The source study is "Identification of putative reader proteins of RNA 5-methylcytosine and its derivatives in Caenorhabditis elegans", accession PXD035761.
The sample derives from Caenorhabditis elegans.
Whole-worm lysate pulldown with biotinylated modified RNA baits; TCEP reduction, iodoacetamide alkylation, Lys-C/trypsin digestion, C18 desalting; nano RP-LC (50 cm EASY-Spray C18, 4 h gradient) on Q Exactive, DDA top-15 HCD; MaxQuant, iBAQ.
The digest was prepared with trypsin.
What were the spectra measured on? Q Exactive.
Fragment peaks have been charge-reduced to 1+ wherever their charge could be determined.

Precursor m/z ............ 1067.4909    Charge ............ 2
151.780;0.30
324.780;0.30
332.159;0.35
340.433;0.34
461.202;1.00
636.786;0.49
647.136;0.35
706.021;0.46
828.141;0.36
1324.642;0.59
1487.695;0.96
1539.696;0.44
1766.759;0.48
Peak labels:
1324.642 → y12
1487.695 → y13 +Y
332.159 → b3 +SPF
461.202 → b4 +E
Match: SPFEWYGDYNSLSNVIDK, 0.60; alternatively none of these, 0.40
Neutral mass: 2132.967 Da